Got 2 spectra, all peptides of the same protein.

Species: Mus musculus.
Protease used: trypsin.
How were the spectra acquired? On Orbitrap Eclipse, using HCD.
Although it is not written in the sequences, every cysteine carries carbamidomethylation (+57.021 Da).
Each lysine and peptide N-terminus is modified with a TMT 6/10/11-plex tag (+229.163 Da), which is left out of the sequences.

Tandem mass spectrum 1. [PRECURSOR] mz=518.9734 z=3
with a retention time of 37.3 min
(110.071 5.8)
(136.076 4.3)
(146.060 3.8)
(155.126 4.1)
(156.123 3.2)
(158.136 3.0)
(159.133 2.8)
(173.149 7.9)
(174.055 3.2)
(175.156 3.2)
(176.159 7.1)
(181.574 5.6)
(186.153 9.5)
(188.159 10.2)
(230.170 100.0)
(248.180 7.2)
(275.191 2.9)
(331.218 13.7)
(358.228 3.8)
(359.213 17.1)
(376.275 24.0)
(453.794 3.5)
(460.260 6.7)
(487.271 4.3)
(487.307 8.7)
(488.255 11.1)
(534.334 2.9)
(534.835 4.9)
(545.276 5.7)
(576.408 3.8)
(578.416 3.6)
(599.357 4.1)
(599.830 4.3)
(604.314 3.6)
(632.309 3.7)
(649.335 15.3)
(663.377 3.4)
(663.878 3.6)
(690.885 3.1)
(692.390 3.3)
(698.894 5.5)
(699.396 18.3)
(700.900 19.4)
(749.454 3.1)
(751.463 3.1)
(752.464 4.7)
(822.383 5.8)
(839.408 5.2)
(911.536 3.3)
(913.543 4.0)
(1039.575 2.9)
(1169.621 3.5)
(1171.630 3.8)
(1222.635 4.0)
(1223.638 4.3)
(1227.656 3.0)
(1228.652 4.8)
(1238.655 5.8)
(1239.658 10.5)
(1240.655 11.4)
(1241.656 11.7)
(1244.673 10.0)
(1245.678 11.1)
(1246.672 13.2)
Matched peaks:
376.275,y(1)
534.334,y(5)²⁺
359.213,b(1)
488.255,b(2)
545.276,b(3)
632.309,b(4)
822.383,b(5)
453.794,y(3)-NH3²⁺
331.218,a(1)
460.260,a(2)
604.314,a(4)
230.170,intact tag
Proposed peptides: {"EEGSW(kyn)KK": "90%"}

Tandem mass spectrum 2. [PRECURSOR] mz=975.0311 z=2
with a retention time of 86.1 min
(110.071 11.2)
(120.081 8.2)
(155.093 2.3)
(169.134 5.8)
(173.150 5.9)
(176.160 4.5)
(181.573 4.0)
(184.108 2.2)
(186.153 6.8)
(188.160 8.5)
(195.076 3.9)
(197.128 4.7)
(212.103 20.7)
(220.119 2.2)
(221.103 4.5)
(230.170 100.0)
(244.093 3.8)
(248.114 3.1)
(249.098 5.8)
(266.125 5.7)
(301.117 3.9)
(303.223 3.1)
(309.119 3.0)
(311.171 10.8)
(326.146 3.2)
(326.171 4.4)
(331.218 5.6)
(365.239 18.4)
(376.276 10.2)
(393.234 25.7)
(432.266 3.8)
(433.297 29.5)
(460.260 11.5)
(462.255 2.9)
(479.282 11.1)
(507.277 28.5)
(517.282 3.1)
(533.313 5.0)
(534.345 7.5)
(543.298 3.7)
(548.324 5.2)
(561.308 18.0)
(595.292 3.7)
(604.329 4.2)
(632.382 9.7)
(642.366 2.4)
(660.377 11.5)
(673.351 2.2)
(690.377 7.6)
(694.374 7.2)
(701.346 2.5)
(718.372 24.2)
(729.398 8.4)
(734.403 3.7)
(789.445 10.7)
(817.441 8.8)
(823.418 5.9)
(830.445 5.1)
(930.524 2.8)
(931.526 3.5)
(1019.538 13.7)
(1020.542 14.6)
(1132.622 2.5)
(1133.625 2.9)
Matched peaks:
376.276,y(1)
433.297,y(2)
534.345,y(3)
694.374,y(4)
823.418,y(5)
1019.538,y(7)
1132.622,y(8)
393.234,b(1)
507.277,b(2)
604.329,b(3)
718.372,b(4)
817.441,b(5)
930.524,b(6)
701.346,b(4)-NH3
365.239,a(1)
479.282,a(2)
690.377,a(4)
789.445,a(5)
311.171,int(PNV)
326.146,int(NPN)
326.171,int(PVQ(deam))
230.170,intact tag
1020.542,y(7) isotope
1133.625,y(8) isotope
Proposed peptides: {"YNPNVLPVQ(deam)CTGK": "99%"}

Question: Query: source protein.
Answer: Sodium/potassium-transporting ATPase subunit beta-1 (Atp1b1, P14094).

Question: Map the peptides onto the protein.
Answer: EEGSWKK (8-14), YNPNVLPVQCTGK (205-217).

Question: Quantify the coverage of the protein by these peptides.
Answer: 7%, that is 20 of 304 residues.